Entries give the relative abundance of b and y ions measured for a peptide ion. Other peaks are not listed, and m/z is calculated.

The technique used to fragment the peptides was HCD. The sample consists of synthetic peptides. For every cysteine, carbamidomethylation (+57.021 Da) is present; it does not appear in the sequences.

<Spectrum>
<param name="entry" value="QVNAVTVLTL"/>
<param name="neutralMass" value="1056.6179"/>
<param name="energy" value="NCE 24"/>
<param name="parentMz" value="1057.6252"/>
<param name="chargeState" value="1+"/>
<mz_array>228.134 342.177 346.234 413.214 512.283 546.350 613.330 645.418 712.399 716.455 825.483 830.498 926.531</mz_array>
<intensity_array>0.03 0.05 0.02 0.27 0.68 0.08 0.46 0.04 0.88 0.02 1.00 0.04 0.62</intensity_array>
<assignment>"b2+" "b3+" "y3+" "b4+" "b5+" "y5+" "b6+" "y6+" "b7+" "y7+" "b8+" "y8+" "b9+"</assignment>
</Spectrum>

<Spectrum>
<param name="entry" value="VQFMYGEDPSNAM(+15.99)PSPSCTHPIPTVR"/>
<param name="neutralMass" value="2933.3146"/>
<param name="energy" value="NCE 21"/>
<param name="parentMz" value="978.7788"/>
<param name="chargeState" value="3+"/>
<mz_array>228.134 375.203 472.288 506.243 632.827 669.307 682.425 724.869 726.328 798.387 833.906 855.371 890.927 970.398 982.969 1040.483 1105.004 1133.515 1215.047 1280.567 1354.101 1448.731</mz_array>
<intensity_array>0.71 0.50 0.08 0.21 0.12 0.25 0.08 0.50 0.04 0.17 0.12 0.12 0.04 0.25 1.00 0.33 0.12 0.88 0.67 0.29 0.58 0.04</intensity_array>
<assignment>"b2+" "b3+" "y4+" "b4+" "y11++" "b5+" "y6+" "y13++" "b6+" "y14++" "y15++" "b7+" "y16++" "b8+" "y18++" "y19++" "y20++" "y21++" "y22++" "y23++" "y24++" "y13+"</assignment>
</Spectrum>

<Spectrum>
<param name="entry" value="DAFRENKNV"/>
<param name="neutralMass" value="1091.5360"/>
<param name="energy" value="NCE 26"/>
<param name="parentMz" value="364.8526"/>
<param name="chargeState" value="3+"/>
<mz_array>118.086 187.071 232.129 360.224 380.209 453.743 488.236 489.262 861.421</mz_array>
<intensity_array>0.10 0.21 0.12 0.05 0.19 1.00 0.06 0.17 0.04</intensity_array>
<assignment>"y1+" "b2+" "y2+" "y3+" "y6++" "y7++" "b8++" "y8++" "b7+"</assignment>
</Spectrum>

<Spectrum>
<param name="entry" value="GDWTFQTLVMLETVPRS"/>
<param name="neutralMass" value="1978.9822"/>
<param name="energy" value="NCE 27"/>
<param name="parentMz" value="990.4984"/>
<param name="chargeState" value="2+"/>
<mz_array>262.151 359.135 359.204 458.272 460.183 559.320 607.251 688.362 735.310 801.446 811.435 836.357 904.474 932.487 937.977 949.441 1031.555 1048.510 1144.639 1179.550 1245.687 1292.634 1373.746 1520.814 1621.862</mz_array>
<intensity_array>0.02 0.08 1.00 0.22 0.20 0.24 0.09 0.43 0.08 0.35 0.04 0.12 0.03 0.79 0.10 0.13 0.62 0.15 0.26 0.07 0.36 0.04 0.30 0.14 0.04</intensity_array>
<assignment>"y2+" "b3+" "y3+" "y4+" "b4+" "y5+" "b5+" "y6+" "b6+" "y7+" "y14++" "b7+" "y15++" "y8+" "b16++" "b8+" "y9+" "b9+" "y10+" "b10+" "y11+" "b11+" "y12+" "y13+" "y14+"</assignment>
</Spectrum>

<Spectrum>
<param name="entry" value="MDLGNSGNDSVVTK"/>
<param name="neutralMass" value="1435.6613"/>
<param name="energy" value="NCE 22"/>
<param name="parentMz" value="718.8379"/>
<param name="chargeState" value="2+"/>
<mz_array>147.113 247.075 248.160 347.229 360.159 417.180 446.297 510.751 531.223 533.329 539.262 595.804 618.255 648.356 653.318 675.277 762.399 789.320 819.421 904.346 906.453 991.379 1020.496 1077.517 1090.447 1189.515 1190.601 1290.563 1305.628</mz_array>
<intensity_array>0.10 0.41 0.42 0.31 0.28 0.12 0.05 0.04 0.18 0.10 0.05 1.00 0.14 0.08 0.14 0.02 0.10 0.02 0.51 0.05 0.52 0.01 0.29 0.68 0.06 0.11 0.13 0.03 0.05</intensity_array>
<assignment>"y1+" "b2+" "y2+" "y3+" "b3+" "b4+" "y4+" "y10++" "b5+" "y5+" "y11++" "y12++" "b6+" "y6+" "y13++" "b7+" "y7+" "b8+" "y8+" "b9+" "y9+" "b10+" "y10+" "y11+" "b11+" "b12+" "y12+" "b13+" "y13+"</assignment>
</Spectrum>

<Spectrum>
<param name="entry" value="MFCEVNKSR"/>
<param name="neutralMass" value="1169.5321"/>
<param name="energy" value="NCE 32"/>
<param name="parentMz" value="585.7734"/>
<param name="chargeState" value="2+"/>
<mz_array>175.119 262.151 279.116 366.704 390.246 439.147 446.719 504.289 520.253 568.189 603.357 732.400 892.431 1039.499</mz_array>
<intensity_array>0.12 0.12 0.20 0.02 0.07 0.11 0.57 0.27 0.56 0.02 0.33 0.47 1.00 0.19</intensity_array>
<assignment>"y1+" "y2+" "b2+" "y6++" "y3+" "b3+" "y7++" "y4+" "y8++" "b4+" "y5+" "y6+" "y7+" "y8+"</assignment>
</Spectrum>

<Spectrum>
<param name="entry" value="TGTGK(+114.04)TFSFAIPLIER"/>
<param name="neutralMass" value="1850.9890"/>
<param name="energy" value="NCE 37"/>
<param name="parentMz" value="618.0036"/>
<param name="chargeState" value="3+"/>
<mz_array>159.076 175.119 260.124 304.162 314.195 417.246 530.330 559.283 627.382 660.331 740.466 807.400 811.504 894.432 958.572 1041.500 1045.604 1112.537</mz_array>
<intensity_array>0.03 0.09 0.01 0.02 0.14 0.11 0.13 0.04 1.00 0.02 0.09 0.02 0.09 0.03 0.03 0.02 0.02 0.04</intensity_array>
<assignment>"b2+" "y1+" "b3+" "y2+" "y5++" "y3+" "y4+" "b5+" "y5+" "b6+" "y6+" "b7+" "y7+" "b8+" "y8+" "b9+" "y9+" "b10+"</assignment>
</Spectrum>